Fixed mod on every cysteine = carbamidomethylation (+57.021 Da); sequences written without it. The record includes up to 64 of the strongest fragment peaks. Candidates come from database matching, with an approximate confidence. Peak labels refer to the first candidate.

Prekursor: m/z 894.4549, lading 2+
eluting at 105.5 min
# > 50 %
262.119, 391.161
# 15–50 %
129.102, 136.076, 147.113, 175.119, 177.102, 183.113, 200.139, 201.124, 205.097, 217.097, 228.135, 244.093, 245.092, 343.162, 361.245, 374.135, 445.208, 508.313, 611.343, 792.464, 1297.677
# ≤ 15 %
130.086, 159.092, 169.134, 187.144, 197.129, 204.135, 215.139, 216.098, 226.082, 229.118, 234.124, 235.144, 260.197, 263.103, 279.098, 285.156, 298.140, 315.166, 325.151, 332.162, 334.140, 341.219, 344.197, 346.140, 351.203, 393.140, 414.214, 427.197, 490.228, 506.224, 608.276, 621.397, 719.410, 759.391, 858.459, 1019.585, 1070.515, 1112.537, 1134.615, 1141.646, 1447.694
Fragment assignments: 159.092 [immonium W]; 175.119 [y1]; 200.139 [a2]; 228.135 [b2]; 341.219 [b3]; 611.343 [y4]; 1447.694 [y12]
Peptide: NLISFTGDTLDHLWR - 0.90
Monoisotopic mass: 1786.9002 Da | Error: -2.8 ppm | Explained intensity: 13% | Backbone bonds with an ion: 4 of 14 | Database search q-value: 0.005

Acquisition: Sampled organism(s): Staphylococcus aureus. Sample details: strain: SA191REV (sequence type 239); material: cells; medium: LB. Enzymatic digestion was performed using trypsin. Instrument for these spectra: Q Exactive HF.